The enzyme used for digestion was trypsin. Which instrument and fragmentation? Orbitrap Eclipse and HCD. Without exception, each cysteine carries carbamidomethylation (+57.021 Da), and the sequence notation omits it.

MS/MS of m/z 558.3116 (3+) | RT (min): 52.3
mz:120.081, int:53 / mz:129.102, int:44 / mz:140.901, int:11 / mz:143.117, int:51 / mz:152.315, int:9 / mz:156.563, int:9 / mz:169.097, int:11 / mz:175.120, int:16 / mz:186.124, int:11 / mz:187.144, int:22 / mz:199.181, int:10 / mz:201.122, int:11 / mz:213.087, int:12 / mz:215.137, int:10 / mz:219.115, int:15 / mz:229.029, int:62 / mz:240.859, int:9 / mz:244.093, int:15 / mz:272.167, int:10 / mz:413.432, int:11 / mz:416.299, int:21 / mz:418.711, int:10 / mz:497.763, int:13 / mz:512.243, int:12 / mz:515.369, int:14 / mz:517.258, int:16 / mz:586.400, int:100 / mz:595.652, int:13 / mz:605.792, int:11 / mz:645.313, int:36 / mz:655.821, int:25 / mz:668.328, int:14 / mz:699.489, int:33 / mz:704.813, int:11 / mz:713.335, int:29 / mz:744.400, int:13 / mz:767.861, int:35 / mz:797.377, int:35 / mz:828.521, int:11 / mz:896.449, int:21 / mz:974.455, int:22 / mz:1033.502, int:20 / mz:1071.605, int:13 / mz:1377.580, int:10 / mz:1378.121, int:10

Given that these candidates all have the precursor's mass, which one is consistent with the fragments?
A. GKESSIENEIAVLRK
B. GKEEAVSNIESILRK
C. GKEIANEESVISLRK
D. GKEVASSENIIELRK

A, GKESSIENEIAVLRK.

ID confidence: 0.99
Peaks accounted for: [(129.102, "y1-H2O"), (169.097, "b2-NH3"), (186.124, "b2"), (416.299, "y3"), (515.369, "y4"), (586.400, "y5"), (699.489, "y6"), (713.335, "b7-H2O"), (744.400, "y13(2+)"), (828.521, "y7"), (974.455, "b9"), (1071.605, "y9")]